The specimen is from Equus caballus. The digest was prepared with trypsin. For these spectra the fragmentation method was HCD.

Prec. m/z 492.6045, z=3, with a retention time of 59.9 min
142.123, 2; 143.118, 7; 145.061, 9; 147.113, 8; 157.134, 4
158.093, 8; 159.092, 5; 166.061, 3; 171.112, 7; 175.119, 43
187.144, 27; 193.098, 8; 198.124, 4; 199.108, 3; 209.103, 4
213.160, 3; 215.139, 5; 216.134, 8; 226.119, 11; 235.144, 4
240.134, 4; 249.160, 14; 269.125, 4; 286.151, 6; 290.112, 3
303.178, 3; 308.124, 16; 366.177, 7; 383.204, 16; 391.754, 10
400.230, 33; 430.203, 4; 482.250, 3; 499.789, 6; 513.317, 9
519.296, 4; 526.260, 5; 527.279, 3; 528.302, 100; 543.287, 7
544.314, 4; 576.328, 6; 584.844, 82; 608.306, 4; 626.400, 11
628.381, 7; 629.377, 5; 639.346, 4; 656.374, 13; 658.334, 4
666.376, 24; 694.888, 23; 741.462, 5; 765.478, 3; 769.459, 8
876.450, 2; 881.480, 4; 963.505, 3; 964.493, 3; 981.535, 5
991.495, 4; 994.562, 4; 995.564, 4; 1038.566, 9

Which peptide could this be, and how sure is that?
SGYLGSERLIPQR (prob. 99%)

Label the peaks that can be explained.
143.12,internal-LG-CO
145.06,b2
158.09,y1-NH3
171.11,internal-LG
175.12,y1
198.12,internal-PQ-CO
226.12,internal-PQ
286.15,y2-NH3
290.11,b3-H2O
303.18,y2
308.12,b3
383.20,y3-NH3
391.75,y6^2
400.23,y3
430.20,internal-GSER
482.25,b9^2
499.79,y8^2
513.32,y4
519.30,y9-H2O^2
528.30,y9^2
576.33,y10-NH3^2
584.84,y10^2
626.40,y5
666.38,y11^2
694.89,y12^2
765.48,y6-NH3
1038.57,y9-NH3

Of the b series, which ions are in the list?
b2, b3 and b9.

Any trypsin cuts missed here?
The count is 1, after R8.

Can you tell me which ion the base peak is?
The signal at m/z 528.302 is annotated y9^2: the last 9 residues (GSERLIPQR), charge 2+.

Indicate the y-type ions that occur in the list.
y1, y2, y3, y4, y5, y6, y8, y9, y10, y11 and y12.